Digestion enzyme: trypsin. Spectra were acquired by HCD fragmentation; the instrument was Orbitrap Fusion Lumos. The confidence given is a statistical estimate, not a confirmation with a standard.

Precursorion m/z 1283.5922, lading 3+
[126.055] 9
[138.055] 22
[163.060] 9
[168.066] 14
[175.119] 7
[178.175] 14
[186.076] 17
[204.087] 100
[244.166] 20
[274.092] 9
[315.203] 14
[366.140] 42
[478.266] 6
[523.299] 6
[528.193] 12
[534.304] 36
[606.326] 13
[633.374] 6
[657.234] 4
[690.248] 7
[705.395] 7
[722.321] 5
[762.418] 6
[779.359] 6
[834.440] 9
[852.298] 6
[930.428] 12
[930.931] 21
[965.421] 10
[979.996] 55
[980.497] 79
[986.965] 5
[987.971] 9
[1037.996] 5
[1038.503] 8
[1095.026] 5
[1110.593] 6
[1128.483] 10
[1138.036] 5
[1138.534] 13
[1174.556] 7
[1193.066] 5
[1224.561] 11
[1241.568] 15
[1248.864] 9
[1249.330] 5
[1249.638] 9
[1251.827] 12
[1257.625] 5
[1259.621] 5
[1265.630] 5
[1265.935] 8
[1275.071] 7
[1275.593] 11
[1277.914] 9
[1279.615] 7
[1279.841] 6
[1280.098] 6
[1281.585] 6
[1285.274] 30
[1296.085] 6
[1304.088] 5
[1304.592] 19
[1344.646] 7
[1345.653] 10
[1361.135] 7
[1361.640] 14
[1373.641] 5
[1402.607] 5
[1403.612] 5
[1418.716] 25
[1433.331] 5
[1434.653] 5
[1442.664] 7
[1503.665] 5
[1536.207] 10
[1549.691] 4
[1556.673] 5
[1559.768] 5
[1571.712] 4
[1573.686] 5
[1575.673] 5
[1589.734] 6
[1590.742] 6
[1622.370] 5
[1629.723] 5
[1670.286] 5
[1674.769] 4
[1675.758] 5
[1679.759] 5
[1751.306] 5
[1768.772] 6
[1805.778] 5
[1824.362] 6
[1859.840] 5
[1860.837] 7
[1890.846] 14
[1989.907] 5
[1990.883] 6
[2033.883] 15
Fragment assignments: 244.166 -> y2 +PK | 315.203 -> y3 +A | 478.266 -> y4 +Y | 606.326 -> y5 +Q | 705.395 -> y6 +V | 834.440 -> y7 +E | 1110.593 -> y9 +YL | 1257.625 -> y10 +M[Oxidation] | 1344.646 -> y11 +S | 1674.769 -> y14 +DSQ | 1859.840 -> y16 +GQ | 930.428 -> y16^2 | 986.965 -> y17^2 +I | 1138.036 -> y20^2 +SNT | 1304.088 -> y23^2 +C[Carbamidomethyl]TA | 779.359 -> b7 | 965.421 -> b9 +GE | 1128.483 -> b10 +Y | 1241.568 -> b11 +I | 1573.686 -> b14 +C[Carbamidomethyl]TA | 1556.673 -> b14-NH3 | 930.931 -> y16^2 M+1 | 1138.534 -> y20^2 M+1 | 1304.592 -> y23^2 M+1 | 1345.653 -> y11 M+1 | 1675.758 -> y14 M+1 | 1860.837 -> y16 M+1
Proposed peptide: SIQYTDAGEYIC[Carbamidomethyl]TASNTIGQDSQSM[Oxidation]YLEVQYAPK isolated at M+1 (0.60) or SIQYTDAGEYIC[Carbamidomethyl]TASN[Deamidated]TIGQDSQSM[Oxidation]YLEVQYAPK (0.20) or SIQYTDAGEYIC[Carbamidomethyl]TASNTIGQ[Deamidated]DSQSM[Oxidation]YLEVQYAPK (0.05) or anything else (0.15)
Neutral mass: 3847.755 Da (M+1 peak)